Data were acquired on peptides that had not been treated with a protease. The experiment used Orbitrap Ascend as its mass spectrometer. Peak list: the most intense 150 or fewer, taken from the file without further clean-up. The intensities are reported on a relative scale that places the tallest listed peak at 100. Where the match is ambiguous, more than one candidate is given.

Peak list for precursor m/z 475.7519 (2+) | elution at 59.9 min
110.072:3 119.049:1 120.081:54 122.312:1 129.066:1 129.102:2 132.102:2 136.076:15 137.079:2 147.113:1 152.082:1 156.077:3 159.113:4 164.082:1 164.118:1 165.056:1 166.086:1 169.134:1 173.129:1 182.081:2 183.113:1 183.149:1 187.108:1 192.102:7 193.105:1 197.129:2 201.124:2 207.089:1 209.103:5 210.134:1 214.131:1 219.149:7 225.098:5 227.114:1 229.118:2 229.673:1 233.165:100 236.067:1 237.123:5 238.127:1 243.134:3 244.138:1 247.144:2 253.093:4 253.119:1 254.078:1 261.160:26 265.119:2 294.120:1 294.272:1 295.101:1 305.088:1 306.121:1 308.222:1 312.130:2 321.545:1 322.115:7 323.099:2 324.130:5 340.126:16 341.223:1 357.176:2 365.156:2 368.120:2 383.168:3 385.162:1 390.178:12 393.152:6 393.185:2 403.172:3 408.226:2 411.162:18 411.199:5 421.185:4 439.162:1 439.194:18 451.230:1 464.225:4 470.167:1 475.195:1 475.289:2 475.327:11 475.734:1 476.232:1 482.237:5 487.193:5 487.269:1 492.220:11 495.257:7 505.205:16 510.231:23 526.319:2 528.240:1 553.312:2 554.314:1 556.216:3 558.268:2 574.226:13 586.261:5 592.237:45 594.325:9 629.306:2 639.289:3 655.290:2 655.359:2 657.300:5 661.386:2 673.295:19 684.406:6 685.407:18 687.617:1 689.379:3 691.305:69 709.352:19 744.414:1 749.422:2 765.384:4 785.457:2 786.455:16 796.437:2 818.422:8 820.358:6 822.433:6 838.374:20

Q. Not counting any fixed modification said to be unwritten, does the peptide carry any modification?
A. None.

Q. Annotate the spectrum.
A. 120.081 -> Imm-F, 129.066 -> b2, 129.102 -> y1-18, 147.113 -> y1, 261.160 -> y2, 357.176 -> b4, 408.226 -> y3, 495.257 -> y4, 594.325 -> y5, 709.352 -> y6, 822.433 -> y7

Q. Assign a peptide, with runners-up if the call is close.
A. GALDVSFNK, probability 99%

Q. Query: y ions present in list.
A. y1, y2, y3, y4, y5, y6 and y7.

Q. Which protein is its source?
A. COP9 signalosome complex subunit 8 (COPS8, Q99627), residues 170 to 178.